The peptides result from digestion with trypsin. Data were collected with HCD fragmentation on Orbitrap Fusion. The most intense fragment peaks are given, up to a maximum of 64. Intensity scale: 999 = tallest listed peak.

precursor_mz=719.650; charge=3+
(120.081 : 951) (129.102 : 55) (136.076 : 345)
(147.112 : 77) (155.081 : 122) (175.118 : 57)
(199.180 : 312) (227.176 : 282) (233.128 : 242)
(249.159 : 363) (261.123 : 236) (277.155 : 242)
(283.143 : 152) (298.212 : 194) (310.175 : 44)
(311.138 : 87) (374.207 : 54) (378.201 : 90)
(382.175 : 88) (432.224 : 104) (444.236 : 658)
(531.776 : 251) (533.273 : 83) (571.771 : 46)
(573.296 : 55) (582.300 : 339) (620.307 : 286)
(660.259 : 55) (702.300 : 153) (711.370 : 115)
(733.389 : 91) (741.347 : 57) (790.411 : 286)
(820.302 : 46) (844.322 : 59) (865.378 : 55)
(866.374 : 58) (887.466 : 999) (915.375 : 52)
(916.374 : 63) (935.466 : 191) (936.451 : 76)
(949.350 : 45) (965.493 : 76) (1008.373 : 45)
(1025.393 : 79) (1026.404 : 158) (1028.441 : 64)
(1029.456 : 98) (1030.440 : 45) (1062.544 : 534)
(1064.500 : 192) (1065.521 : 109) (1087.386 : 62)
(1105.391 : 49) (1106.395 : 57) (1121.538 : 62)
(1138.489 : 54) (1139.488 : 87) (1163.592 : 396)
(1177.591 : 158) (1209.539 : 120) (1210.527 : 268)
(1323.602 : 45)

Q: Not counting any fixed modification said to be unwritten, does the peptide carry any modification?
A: Yes, report carbamidomethylation on C6.

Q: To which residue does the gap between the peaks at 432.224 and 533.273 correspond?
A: The gap comes to 101.049. The residue that fits is threonine (T), residue mass 101.048.

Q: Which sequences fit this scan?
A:
1. YFAYDC[Carbamidomethyl]ESSFPGISTGPMK - secure, 99%

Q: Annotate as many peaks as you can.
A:
120.081  imm(F)
129.102  y1-H2O
136.076  imm(Y)
147.112  y1
155.081  PG internal
261.123  y2-NH3
283.143  a2
311.138  b2
382.175  b3
432.224  y4
444.236  y9^2+
533.273  y5
620.307  y6
660.259  b5
733.389  y7
790.411  y8
820.302  b6
887.466  y9
915.375  y17-NH3^2+
949.350  b7
1105.391  b9-H2O
1106.395  b9-H2O isotope
Probably mixed in: YITPDQLADLYK (2+, m/z 720.38): b2 277.155, y2 310.175, b3 378.201, y8 965.493, y9 1062.544, y10 1163.592